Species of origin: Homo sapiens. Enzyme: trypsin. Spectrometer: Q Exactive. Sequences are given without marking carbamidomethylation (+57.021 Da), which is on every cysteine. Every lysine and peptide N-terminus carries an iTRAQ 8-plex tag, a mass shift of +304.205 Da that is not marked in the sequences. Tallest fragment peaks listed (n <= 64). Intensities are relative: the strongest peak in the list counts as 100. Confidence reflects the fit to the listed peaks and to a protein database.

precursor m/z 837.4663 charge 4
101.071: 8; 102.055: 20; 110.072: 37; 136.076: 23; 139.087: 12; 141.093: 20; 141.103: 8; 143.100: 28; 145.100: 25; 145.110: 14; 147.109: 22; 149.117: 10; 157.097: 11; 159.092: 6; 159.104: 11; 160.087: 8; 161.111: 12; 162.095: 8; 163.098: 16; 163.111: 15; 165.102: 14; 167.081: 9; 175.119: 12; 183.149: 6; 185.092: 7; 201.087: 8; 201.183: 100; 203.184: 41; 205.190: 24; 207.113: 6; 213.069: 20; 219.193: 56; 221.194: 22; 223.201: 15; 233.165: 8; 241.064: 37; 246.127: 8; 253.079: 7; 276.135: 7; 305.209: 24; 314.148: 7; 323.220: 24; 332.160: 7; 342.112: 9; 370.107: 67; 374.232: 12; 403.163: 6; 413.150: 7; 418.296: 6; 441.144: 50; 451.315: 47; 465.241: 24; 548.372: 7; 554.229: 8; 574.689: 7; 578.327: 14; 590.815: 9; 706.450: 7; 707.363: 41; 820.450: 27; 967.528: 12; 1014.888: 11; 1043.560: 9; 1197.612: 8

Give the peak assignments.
[(451.315, "y1+ +K"), (574.689, "y6+++"), (465.241, "b1+ +C"), (578.327, "b2+ +L"), (707.363, "b3+ +E"), (820.450, "b4+ +L"), (967.528, "b5+ +F"), (1197.612, "b7+ +TE"), (102.055, "imm(E)"), (136.076, "imm(Y)"), (305.209, "tag ion")]

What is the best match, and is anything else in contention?
CLELFTELAEDKENYKK
Reliability: 0.99
Lower-ranked matches: none in contention

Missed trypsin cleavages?
2, C-terminal to K12 and K16.

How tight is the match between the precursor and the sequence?
By calculation the m/z is 837.4714, which means an error of -6.1 ppm.